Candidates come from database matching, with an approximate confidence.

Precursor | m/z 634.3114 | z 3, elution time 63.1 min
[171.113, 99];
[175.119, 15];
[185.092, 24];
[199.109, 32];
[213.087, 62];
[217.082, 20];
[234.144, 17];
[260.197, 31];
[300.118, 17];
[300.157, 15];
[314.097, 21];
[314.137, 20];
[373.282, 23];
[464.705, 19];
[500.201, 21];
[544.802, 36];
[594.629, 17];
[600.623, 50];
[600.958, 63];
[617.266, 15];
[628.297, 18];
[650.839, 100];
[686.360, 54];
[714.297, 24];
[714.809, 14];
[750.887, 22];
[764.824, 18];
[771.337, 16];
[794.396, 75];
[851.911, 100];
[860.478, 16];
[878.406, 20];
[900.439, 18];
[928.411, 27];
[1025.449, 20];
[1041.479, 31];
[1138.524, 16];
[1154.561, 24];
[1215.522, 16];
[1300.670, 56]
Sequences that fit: {"TPDSEAPDVESREDLIK": 0.99}
Formula: C79H129N21O33
Precursor mass error: +3.3 ppm
Cleavages seen: 10 of 16
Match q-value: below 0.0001
Source protein: Protein phosphatase 1 regulatory subunit 21 (Ppp1r21, Q3TDD9)
Protein's organism: Mus musculus
Measured neutral mass: 1899.912 Da
Residues whose order the peaks leave open: P7-D8, V9-E10, S11-D14, I16-K17
Ion assignments:
  171.113 a2
  185.092 internal PD-CO
  199.109 b2
  213.087 internal PD
  217.082 internal SE
  260.197 y2
  300.118 internal PDS
  314.137 b3
  373.282 y3
  500.201 internal PDSEA
  544.802 y9^2
  600.623 y16^3
  600.958 y16^3 iso1
  628.297 p-H2O^3
  650.839 y11^2
  686.360 y12^2
  750.887 y13^2
  764.824 b14^2
  794.396 y14^2
  851.911 y15^2
  860.478 y7
  900.439 y16^2
  1300.670 y11

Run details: The sample under study is from Mus musculus. Digest: trypsin. The mass spectrometer used was Orbitrap Exploris 480, with HCD as the fragmentation method.